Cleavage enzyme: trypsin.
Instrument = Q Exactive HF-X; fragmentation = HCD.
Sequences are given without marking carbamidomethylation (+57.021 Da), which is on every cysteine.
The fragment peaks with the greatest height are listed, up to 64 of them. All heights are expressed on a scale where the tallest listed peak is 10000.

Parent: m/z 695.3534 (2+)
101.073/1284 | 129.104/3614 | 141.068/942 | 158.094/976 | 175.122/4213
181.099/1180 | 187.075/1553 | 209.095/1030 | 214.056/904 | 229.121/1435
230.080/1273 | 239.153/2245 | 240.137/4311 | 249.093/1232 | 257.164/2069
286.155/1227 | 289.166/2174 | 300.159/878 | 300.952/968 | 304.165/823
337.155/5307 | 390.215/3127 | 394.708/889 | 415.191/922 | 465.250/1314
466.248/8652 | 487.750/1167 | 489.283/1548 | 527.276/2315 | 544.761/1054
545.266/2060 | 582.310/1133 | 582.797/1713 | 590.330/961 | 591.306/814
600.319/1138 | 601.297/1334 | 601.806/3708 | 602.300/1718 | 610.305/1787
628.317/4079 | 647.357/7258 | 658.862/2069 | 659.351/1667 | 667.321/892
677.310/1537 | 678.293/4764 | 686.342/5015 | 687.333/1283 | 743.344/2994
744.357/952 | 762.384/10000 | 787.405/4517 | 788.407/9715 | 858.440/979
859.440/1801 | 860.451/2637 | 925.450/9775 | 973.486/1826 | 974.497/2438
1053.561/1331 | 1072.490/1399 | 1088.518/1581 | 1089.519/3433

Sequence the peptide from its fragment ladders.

From precursor m/z 695.3534 and charge 2+, the neutral mass comes to 1388.692 Da.

Beginning at water plus a proton (19.018), read the y ions from the C-terminus:
y1 175.122: +156.104 = R
y ion 289.166: +114.044 = perhaps N, or G + G
y ion 390.215: +101.049 = T
y ion 489.283: +99.068 = V
y ion 590.330: +101.047 = T
y ion 647.357: +57.027 = G
y ion 762.384: +115.027 = D
y ion 925.450: +163.066 = Y
Taking the last y ion from MH+ leaves 464.25 = a gap of unknown composition

The b-ion series, read from the N-terminus, with a start of 1.007 (one proton):
b2 209.095: +208.088 = a gap, perhaps A + H
b3 337.155: +128.060 = Q
b4 465.250: +128.095 = K
b5 628.317: +163.067 = Y
b6 743.344: +115.027 = D

Partial sequence: [gap 208.088]QKYDGTVT[gap 114.044]R.

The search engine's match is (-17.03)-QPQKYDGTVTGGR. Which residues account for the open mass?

(-17.03)-QP weighs 208.085, for the gap of 208.088.
GG weighs 114.043, for the gap of 114.044.
The peptide's calculated mass is 1388.668 Da.

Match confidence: near certain, 99%
Ions assigned: y8 = 762.38, y9 = 925.45, y7 = 647.36, b3 = 337.16, precursor-H2O²⁺ = 686.34, y1 = 175.12, b5 = 628.32, y4 = 390.22, b6 = 743.34, y10²⁺ = 527.28, y3 = 289.17, int. QK = 257.16, b5-H2O = 610.31, y11-NH3²⁺ = 582.80, y5 = 489.28, b4 = 465.25, immonium Q = 101.07, a2 = 181.10, a5 = 600.32, b2 = 209.10, y1-NH3 = 158.09, y6 = 590.33, y11²⁺ = 591.31